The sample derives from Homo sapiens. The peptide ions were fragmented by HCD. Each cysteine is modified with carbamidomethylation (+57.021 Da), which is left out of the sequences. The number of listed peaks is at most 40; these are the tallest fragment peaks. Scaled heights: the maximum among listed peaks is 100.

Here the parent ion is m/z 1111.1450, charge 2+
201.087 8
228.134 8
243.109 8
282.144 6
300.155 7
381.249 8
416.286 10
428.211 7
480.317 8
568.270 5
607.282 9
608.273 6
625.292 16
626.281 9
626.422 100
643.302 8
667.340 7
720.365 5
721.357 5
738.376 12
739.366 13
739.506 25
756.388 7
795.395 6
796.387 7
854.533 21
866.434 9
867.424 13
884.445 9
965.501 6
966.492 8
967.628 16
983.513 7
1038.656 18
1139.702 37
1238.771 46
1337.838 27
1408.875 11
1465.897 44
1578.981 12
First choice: EAVQNTLGAVVTAIDIPLGLVK
Chance of being right: 99%
Elemental formula: C100H173N25O31
Theoretical neutral mass: 2220.2729 Da
Mass error: +1.1 ppm
Backbone bonds with an ion: 14 of 21
Protein: Zinc finger FYVE domain-containing protein 1 (ZFYVE1, Q9HBF4)
Position in protein: 683-704
Neutral mass: 2220.275 Da
Interpreted peaks: y4 416.286, y6 626.422, y7 739.506, y8 854.533, y10 1038.656, y11 1139.702, y12 1238.771, y13 1337.838, y14 1408.875, y15 1465.897, y16 1578.981, b2 201.087, b3 300.155, b4 428.211, b6 643.302, b7 756.388, b9 884.445, b10 983.513, b3-H2O 282.144, b6-H2O 625.292, b6-NH3 626.281, b7-H2O 738.376, b7-NH3 739.366, b8-H2O 795.395, b8-NH3 796.387, b9-H2O 866.434, b9-NH3 867.424, b10-H2O 965.501, b10-NH3 966.492, VQ internal 228.134, QN internal 243.109, IPLG internal 381.249, PLGLV internal 480.317